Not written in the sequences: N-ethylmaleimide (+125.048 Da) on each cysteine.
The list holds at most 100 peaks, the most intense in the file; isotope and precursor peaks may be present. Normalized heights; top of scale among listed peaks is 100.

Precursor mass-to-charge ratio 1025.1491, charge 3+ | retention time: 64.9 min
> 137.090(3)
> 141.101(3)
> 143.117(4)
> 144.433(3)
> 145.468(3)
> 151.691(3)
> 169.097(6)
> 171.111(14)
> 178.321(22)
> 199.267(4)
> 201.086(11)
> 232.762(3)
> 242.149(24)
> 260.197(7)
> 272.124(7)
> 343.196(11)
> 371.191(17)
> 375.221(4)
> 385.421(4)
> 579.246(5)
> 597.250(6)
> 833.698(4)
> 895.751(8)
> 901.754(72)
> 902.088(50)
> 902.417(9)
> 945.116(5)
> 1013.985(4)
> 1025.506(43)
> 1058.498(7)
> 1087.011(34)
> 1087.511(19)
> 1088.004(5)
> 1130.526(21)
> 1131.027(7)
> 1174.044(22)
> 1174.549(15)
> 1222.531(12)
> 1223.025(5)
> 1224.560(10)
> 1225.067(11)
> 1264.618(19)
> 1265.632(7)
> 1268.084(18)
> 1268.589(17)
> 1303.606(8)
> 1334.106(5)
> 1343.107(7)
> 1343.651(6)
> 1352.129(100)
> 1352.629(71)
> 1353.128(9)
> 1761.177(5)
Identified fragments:
1352.129: y26^2+
1352.629: y26^2+ isotope
1087.011: y20^2+
242.149: b3
1174.044: y22^2+
1130.526: y21^2+
1087.511: y20^2+ isotope
1264.618: y11
1268.084: y24^2+
1268.589: y24^2+ isotope
371.191: b4
1174.549: y22^2+ isotope
171.111: b2
343.196: a4
201.086: int(AE)
1225.067: y23^2+ isotope
1224.560: y23^2+
1353.128: y26^2+ 2nd isotope
1303.606: y25^2+
1131.027: y21^2+ isotope
260.197: y2
1343.107: y26-H2O^2+
1265.632: y11 isotope
272.124: int(AAE)
169.097: int(PA)
1088.004: y20^2+ 2nd isotope
143.117: a2
375.221: y3
141.101: int(PA-CO)
Top candidate: VAAEPASTSSPAQAESSTHPFSGWTVDDLK, 90%
PTMs: none; Elemental formula: C133H201N35O49; Bond coverage: 12 of 29; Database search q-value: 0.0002; Measured neutral mass: 3072.425 Da; Order not shown by the fragments: V1-A2, P11-H19, P20-D27, L29-K30

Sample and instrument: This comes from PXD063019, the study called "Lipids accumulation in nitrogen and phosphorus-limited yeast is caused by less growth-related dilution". Species in the dataset: Yarrowia lipolytica and Rhodotorula toruloides. Experimental condition: strain: IFO0880; material: cells; method: label-free data-dependent acquisition, Orbitrap Fusion Lumos. The digest was prepared with trypsin. Fragmentation | HCD.